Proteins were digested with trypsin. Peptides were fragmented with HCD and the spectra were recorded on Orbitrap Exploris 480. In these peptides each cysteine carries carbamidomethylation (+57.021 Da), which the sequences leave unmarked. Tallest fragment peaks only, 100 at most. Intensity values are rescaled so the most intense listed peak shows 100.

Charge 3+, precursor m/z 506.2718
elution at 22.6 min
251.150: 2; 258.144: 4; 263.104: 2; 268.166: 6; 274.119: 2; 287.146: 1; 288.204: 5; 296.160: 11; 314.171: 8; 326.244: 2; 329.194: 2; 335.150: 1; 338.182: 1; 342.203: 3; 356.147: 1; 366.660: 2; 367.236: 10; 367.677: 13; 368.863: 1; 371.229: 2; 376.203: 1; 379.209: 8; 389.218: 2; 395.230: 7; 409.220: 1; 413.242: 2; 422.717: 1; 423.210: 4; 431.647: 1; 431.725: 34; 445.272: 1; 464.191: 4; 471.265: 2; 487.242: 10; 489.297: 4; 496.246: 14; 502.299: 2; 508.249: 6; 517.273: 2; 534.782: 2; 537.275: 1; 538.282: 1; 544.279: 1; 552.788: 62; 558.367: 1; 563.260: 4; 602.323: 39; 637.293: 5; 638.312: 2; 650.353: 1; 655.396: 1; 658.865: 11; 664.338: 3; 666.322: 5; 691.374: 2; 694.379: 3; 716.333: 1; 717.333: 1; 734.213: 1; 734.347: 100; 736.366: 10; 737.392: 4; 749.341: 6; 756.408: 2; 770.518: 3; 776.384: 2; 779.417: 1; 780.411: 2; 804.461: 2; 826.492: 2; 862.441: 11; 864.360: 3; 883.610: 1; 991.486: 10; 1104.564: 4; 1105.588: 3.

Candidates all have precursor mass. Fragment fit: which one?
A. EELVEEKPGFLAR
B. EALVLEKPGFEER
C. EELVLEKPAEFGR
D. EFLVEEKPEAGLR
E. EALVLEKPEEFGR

(E)
Tally of matched b and y ions: 1 for A, 14 for B, 3 for C, 2 for D and 16 for E.

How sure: 99%
What each peak is: 258.14 [internal EK] | 296.16 [b3-H2O] | 314.17 [b3] | 326.24 [internal LVL] | 342.20 [internal VLE] | 356.15 [internal PEE] | 367.68 [y6^2] | 371.23 [internal LEK] | 379.21 [y3] | 395.23 [b4-H2O] | 413.24 [b4] | 422.72 [y7-H2O^2] | 423.21 [y7-NH3^2] | 431.73 [y7^2] | 487.24 [y8-H2O^2] | 496.25 [y8^2] | 508.25 [y4] | 544.28 [y9-NH3^2] | 552.79 [y9^2] | 602.32 [y10^2] | 637.29 [y5] | 650.35 [y11-NH3^2] | 658.87 [y11^2] | 694.38 [y12^2] | 716.33 [y6-H2O] | 734.35 [y6] | 862.44 [y7] | 991.49 [y8] | 1104.56 [y9]
Further peaks fit a co-eluting peptide: SLHAQEIAFNDIR (3+), giving 288.20 [y2] | 338.18 [b3] | 409.22 [b4] | 517.27 [y4] | 537.28 [b5] | 664.34 [y5] | 666.32 [b6]